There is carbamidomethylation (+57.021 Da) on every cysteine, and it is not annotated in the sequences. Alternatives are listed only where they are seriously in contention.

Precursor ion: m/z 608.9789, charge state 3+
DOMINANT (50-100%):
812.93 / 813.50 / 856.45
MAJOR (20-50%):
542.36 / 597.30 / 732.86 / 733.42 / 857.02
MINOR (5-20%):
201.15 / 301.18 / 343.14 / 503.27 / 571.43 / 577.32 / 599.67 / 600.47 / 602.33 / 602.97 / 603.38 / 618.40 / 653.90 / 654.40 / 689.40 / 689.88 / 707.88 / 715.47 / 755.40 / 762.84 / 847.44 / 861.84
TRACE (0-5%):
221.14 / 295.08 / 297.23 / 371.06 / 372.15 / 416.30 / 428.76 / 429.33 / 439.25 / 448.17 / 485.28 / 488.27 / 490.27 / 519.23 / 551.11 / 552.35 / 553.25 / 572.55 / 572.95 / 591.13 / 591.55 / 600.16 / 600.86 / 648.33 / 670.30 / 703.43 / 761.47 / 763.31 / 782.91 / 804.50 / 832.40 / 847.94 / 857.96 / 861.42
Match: ISCSAALEHPWLALEK
Certainty: 99%
Next best: none in contention
Modified residues: only the fixed ones | Explained intensity: 47% | Neutral mass: 1823.915 Da
Peaks accounted for: 856.45: y7; 653.90: y11^2+; 689.40: y12^2+; 732.86: y13^2+; 812.93: y14^2+; 542.36: y14^3+; 571.43: y15^3+; 201.15: b2; 448.17: b4; 519.23: b5; 703.43: b7; 832.40: b8; 343.14: b3-18; 602.97: p-18^3+

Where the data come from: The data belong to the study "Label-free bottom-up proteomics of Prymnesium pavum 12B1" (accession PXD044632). Organism(s): Prymnesium parvum. Recorded for this sample: strain: 12B1; material: lyophilized cell pellet; extract: tryptic peptides (urea/SDS lysate). Digest: trypsin. The peptide ions were fragmented by CID; the mass spectrometer was Orbitrap Fusion. Fragment tolerance: 0.5 m/z.